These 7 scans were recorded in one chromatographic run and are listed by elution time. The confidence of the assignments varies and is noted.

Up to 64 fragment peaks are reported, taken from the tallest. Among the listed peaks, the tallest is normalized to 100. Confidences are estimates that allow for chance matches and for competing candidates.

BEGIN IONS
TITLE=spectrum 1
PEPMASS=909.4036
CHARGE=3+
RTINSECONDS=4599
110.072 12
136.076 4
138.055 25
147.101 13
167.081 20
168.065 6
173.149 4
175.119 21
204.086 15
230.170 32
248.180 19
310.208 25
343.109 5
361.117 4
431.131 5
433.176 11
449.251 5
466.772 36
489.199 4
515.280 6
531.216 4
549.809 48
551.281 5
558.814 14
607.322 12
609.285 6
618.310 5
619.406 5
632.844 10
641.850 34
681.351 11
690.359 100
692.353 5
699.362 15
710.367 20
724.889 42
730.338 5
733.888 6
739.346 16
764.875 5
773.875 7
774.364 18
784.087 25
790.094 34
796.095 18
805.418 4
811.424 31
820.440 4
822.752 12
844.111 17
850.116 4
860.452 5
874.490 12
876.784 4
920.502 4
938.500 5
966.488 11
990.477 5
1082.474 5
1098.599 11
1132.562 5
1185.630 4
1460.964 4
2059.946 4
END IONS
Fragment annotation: 175.119 (y1 +R); 619.406 (y3 +SK[TMT6plex]); 310.208 (y3²⁺); 466.772 (y6²⁺ +PTD); 618.310 (b4); 1082.474 (b8); 1098.599 (y8-H3PO4); 549.809 (y8-H3PO4²⁺); 1185.630 (y9-H3PO4); 641.850 (y10-H3PO4²⁺); 773.875 (y12-H3PO4²⁺); 774.364 (b6-H3PO4); 230.170 (tag ion)
Putative peptide: [TMT6plex]-M[Oxidation]GPSSS[Phospho]PIPS[Phospho]PSPS[Phospho]PTDSK[TMT6plex]R 0.45 / [TMT6plex]-M[Oxidation]GPSSS[Phospho]PIPS[Phospho]PS[Phospho]PSPTDSK[TMT6plex]R 0.20 / [TMT6plex]-M[Oxidation]GPSS[Phospho]SPIPS[Phospho]PSPS[Phospho]PTDSK[TMT6plex]R 0.15 / [TMT6plex]-M[Oxidation]GPSS[Phospho]SPIPS[Phospho]PS[Phospho]PSPTDSK[TMT6plex]R 0.05
The doubt is over which residue is modified.
Source protein: Protein kinase C gamma type (Prkcg, P63318)
Position in protein: 317-336

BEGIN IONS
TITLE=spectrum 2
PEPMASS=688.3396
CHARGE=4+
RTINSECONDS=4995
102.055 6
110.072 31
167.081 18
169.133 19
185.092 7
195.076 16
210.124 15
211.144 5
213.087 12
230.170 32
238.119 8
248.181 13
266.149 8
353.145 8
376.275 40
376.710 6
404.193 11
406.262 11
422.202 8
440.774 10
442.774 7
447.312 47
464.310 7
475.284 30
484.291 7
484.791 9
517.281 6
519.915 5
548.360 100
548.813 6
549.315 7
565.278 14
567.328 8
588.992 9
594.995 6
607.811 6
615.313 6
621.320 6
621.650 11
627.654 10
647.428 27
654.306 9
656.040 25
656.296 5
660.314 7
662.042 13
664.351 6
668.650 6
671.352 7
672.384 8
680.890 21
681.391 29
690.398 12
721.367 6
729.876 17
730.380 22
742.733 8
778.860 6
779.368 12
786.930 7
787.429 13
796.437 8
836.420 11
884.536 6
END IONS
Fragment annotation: 376.275 (y1 +K[TMT6plex]); 447.312 (y2 +A); 548.360 (y3 +T); 647.428 (y4 +V); 406.262 (b3²⁺ +[TMT6plex]-K[TMT6plex]SH); 778.860 (b9²⁺); 884.536 (y7-H3PO4); 442.774 (y7-H3PO4²⁺); 548.813 (y9-H3PO4²⁺); 440.774 (b4-H3PO4²⁺); 484.291 (b5-H3PO4²⁺); 656.296 (b7-H2O²⁺); 729.876 (b9-H3PO4²⁺); 110.072 (immonium H); 230.170 (tag ion); 549.315 (y9-H3PO4²⁺ iso1); 730.380 (b9-H3PO4²⁺ iso1)
Putative peptide: [TMT6plex]-K[TMT6plex]SHS[Phospho]SPS[Phospho]LNPDAS[Phospho]PVTAK[TMT6plex] 0.45 / [TMT6plex]-K[TMT6plex]SHSS[Phospho]PS[Phospho]LNPDAS[Phospho]PVTAK[TMT6plex] 0.25 / [TMT6plex]-K[TMT6plex]SHS[Phospho]S[Phospho]PSLNPDAS[Phospho]PVTAK[TMT6plex] 0.15
The doubt is over which residue is modified.
Source protein: PH and SEC7 domain-containing protein 3 (Psd3, Q2PFD7)
Position in protein: 997-1014

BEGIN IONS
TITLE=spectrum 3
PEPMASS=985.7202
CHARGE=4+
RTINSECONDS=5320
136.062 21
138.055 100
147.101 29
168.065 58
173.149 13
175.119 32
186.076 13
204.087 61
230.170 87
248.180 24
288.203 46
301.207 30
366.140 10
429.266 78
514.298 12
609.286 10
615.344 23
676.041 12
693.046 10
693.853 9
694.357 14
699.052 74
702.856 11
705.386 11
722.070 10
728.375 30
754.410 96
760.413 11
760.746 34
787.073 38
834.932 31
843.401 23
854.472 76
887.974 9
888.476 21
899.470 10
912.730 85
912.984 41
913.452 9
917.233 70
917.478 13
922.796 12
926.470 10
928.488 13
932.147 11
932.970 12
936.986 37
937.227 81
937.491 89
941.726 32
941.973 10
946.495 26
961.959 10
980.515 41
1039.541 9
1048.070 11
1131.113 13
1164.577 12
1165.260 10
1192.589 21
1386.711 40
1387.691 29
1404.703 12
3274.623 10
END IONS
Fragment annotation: 175.119 (y1 +R); 288.203 (y2 +I); 514.298 (y4 +PE); 615.344 (y5 +T); 854.472 (y8 +PAA); 301.207 (b1 +[TMT6plex]-A); 429.266 (b2 +Q); 728.375 (b5 +PSD); 913.452 (b7 +NA); 980.515 (y10-H3PO4); 1192.589 (y12-H3PO4); 1386.711 (y14-H3PO4); 693.853 (y14-H3PO4²⁺); 230.170 (tag ion); 694.357 (y14-H3PO4²⁺ iso1)
Putative peptide: [TMT6plex]-AQPSDNAPEK[TMT6plex]GNK[TMT6plex]S[Phospho]PS[Phospho]PPPDGS[Phospho]PAATPEIR 0.90
Theoretical neutral mass: 3938.8462 Da
Error: +1.4 ppm
Matched intensity: 28%
Source protein: Myc box-dependent-interacting protein 1 (Bin1, O08539)
Position in protein: 283-312

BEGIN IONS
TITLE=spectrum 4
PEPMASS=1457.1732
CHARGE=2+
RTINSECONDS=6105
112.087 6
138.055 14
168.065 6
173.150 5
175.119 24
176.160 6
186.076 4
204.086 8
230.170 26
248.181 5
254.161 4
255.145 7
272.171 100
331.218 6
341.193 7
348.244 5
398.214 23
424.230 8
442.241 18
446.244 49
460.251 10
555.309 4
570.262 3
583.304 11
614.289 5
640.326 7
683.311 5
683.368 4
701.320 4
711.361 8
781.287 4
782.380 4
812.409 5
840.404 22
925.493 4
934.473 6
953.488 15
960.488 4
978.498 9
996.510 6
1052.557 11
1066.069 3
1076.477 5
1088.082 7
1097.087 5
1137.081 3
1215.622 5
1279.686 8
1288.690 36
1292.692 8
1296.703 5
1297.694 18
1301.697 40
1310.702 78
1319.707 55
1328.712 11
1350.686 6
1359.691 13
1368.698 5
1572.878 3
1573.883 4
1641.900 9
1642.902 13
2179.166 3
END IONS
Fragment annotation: 175.119 (y1 +R); 272.171 (y2 +P); 331.218 (b1 +[TMT6plex]-T); 446.244 (b2 +D); 583.304 (b3 +H); 640.326 (b4 +G); 711.361 (b5 +A); 840.404 (b6 +E); 953.488 (b7 +I); 1052.557 (b8 +V); 1215.622 (b9 +Y); 1572.878 (b10 +K[TMT6plex]); 254.161 (y2-H2O); 255.145 (y2-NH3); 341.193 (y3-H3PO4); 442.241 (y4-H3PO4); 614.289 (y6-H3PO4); 781.287 (y7-H3PO4); 1076.477 (y10-H3PO4); 1641.900 (b11-H3PO4); 555.309 (a3); 683.368 (a5); 812.409 (a6); 925.493 (a7); 112.087 (immonium R-NH3); 230.170 (tag ion); 1573.883 (b10 iso1); 1642.902 (b11-H3PO4 iso1)
Putative peptide: [TMT6plex]-TDHGAEIVYK[TMT6plex]S[Phospho]PVVS[Phospho]GDTS[Phospho]PR 0.98
Theoretical neutral mass: 2912.3165 Da
Error: +5.3 ppm
Matched intensity: 47%
Source protein: Microtubule-associated protein tau (Mapt, P10637)
Position in protein: 678-698

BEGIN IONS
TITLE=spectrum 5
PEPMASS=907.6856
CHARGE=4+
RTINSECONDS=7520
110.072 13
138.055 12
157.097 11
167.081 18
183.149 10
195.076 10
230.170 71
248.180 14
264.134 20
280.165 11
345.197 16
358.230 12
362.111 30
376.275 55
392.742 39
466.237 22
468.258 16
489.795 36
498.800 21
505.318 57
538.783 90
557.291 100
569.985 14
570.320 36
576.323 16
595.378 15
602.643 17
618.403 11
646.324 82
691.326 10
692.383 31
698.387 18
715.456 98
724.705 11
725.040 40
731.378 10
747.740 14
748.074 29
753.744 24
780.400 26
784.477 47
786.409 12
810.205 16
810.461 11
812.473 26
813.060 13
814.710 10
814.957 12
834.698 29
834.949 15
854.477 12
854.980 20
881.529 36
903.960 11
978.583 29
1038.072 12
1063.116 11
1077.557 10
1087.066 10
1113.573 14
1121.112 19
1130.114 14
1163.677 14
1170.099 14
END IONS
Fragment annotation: 376.275 (y1 +K[TMT6plex]); 505.318 (y2 +E); 618.403 (y3 +I); 715.456 (y4 +P); 358.230 (y4²⁺); 538.783 (y7²⁺ +PPS[Phospho]); 345.197 (b1 +[TMT6plex]-D); 646.324 (b4 +VSD); 466.237 (b6²⁺ +ER); 784.477 (y5-H3PO4); 392.742 (y5-H3PO4²⁺); 881.529 (y6-H3PO4); 978.583 (y7-H3PO4); 489.795 (y7-H3PO4²⁺); 1113.573 (b8-H3PO4); 557.291 (b8-H3PO4²⁺); 903.960 (b12-NH3²⁺); 362.111 (internal PS[Phospho]P); 230.170 (tag ion)
Putative peptide: [TMT6plex]-DVSDERLS[Phospho]PAK[TMT6plex]SPSLS[Phospho]PS[Phospho]PPS[Phospho]PIEK[TMT6plex] 0.30 / [TMT6plex]-DVSDERLS[Phospho]PAK[TMT6plex]S[Phospho]PSLSPS[Phospho]PPS[Phospho]PIEK[TMT6plex] 0.20 / [TMT6plex]-DVSDERLS[Phospho]PAK[TMT6plex]S[Phospho]PSLS[Phospho]PSPPS[Phospho]PIEK[TMT6plex] 0.20 / [TMT6plex]-DVSDERLS[Phospho]PAK[TMT6plex]SPS[Phospho]LSPS[Phospho]PPS[Phospho]PIEK[TMT6plex] 0.05
The doubt is over which residue is modified.

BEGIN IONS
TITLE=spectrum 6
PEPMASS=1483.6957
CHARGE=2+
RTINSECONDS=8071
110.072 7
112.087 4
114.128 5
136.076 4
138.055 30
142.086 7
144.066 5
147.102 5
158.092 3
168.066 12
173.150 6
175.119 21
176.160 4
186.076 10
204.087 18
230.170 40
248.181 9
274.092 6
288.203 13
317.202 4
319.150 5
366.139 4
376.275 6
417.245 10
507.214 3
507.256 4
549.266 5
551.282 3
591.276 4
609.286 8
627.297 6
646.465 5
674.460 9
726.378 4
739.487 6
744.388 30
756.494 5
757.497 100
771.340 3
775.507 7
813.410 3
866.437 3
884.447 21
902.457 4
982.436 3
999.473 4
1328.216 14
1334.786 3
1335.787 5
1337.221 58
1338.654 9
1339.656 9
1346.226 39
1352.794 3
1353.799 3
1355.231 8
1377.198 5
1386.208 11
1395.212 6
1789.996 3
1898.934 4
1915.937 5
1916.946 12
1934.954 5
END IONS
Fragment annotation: 175.119 (y1 +R); 288.203 (y2 +L); 417.245 (y3 +E); 744.388 (y6 +PTE); 317.202 (b1 +[TMT6plex]-S); 674.460 (b2 +K[TMT6plex]); 775.507 (b3 +T); 158.092 (y1-NH3); 726.378 (y6-H2O); 813.410 (y7-H3PO4); 884.447 (y8-H3PO4); 999.473 (y9-H3PO4); 1338.654 (y12-H3PO4); 757.497 (b3-H2O); 646.465 (a2); 112.087 (immonium R-NH3); 230.170 (tag ion); 1339.656 (y12-H3PO4 iso1)
Putative peptide: [TMT6plex]-SK[TMT6plex]TPPS[Phospho]NLS[Phospho]PIEDAS[Phospho]PTEELR 0.80 / [TMT6plex]-SK[TMT6plex]T[Phospho]PPSNLS[Phospho]PIEDAS[Phospho]PTEELR 0.05
The doubt is over which residue is modified.
Source protein: Protein bassoon (Bsn, O88737)
Position in protein: 1100-1120

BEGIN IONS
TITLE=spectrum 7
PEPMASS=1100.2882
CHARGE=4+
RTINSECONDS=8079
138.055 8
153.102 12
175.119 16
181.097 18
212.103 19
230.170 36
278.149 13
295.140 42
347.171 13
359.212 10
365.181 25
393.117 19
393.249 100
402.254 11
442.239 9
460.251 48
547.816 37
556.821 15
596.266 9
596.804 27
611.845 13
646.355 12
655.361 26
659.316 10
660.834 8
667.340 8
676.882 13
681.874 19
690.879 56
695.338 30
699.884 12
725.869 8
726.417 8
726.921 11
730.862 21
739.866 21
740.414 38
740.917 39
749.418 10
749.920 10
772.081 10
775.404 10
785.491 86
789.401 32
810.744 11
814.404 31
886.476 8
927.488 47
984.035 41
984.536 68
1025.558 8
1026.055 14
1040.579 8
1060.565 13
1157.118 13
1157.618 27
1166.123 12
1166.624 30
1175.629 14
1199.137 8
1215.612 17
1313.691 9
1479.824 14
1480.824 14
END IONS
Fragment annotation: 175.119 (y1 +R); 460.251 (y4 +PTS); 814.404 (y7 +PQE); 927.488 (y8 +L); 984.035 (y15²⁺); 359.212 (b1 +[TMT6plex]-E); 442.239 (b3²⁺ +K[TMT6plex]S[Phospho]); 596.804 (b6²⁺ +PPD); 660.834 (b7²⁺ +Q); 739.866 (b9²⁺ +SA); 789.401 (b10²⁺ +V); 1025.558 (y16-H3PO4²⁺); 1166.123 (y19-H3PO4²⁺); 785.491 (b3-H3PO4); 393.249 (b3-H3PO4²⁺); 547.816 (b6-H3PO4²⁺); 611.845 (b7-H3PO4²⁺); 655.361 (b8-H3PO4²⁺); 695.338 (b8-H2O²⁺); 690.879 (b9-H3PO4²⁺); 730.862 (b9-H2O²⁺); 1479.824 (b10-H3PO4); 740.414 (b10-H3PO4²⁺); 212.103 (internal PN); 393.117 (internal PNT[Phospho]); 596.266 (internal PPDQSA); 230.170 (tag ion); 740.917 (b10-H3PO4²⁺ iso1); 984.536 (y15²⁺ iso1); 1026.055 (y16-H3PO4²⁺ iso1); 1166.624 (y19-H3PO4²⁺ iso1); 1480.824 (b10-H3PO4 iso1)
Putative peptide: [TMT6plex]-EK[TMT6plex]S[Phospho]PPDQSAVPNT[Phospho]PPST[Phospho]PVK[TMT6plex]LEEDLPQEPTSR 0.75 / [TMT6plex]-EK[TMT6plex]S[Phospho]PPDQSAVPNT[Phospho]PPS[Phospho]TPVK[TMT6plex]LEEDLPQEPTSR 0.10
The doubt is over which residue is modified.
Source protein: Alpha-adducin (Add1, Q9QYC0)
Position in protein: 598-629

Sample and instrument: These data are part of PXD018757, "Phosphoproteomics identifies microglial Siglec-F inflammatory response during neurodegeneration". The biological source of the sample is Mus musculus. Sample conditions: method: TMT labelled, phosphopeptide enrichment, LC-MS/MS. Enzyme: trypsin. The peptide ions were fragmented by HCD.